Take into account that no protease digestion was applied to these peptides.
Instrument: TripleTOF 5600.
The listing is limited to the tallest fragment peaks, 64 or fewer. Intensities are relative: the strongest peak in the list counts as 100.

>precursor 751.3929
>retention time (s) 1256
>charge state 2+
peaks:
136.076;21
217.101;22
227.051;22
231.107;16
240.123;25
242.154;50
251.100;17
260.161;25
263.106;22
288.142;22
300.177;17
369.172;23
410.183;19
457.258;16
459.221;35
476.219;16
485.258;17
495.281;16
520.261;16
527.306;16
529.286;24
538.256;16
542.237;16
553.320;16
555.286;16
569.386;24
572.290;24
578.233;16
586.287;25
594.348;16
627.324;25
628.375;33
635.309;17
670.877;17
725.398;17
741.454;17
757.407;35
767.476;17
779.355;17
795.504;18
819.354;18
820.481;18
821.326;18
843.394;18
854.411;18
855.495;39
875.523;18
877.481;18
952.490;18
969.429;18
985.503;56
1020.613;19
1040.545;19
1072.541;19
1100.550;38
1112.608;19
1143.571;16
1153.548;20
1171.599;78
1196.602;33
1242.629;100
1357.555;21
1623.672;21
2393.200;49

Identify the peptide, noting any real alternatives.
VGKLETLDEDAAQL
P(correct): 99%

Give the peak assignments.
260.16,y(2)
527.31,b(5)
628.38,b(6)
741.45,b(7)
985.50,b(9)
1100.55,b(10)
1171.60,b(11)
586.29,b(11)^2
1242.63,b(12)
242.15,y(2)-18
1153.55,b(11)-18
1072.54,a(10)

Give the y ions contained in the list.
y2.

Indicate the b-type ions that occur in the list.
b5, b6, b7, b9, b10, b11 and b12.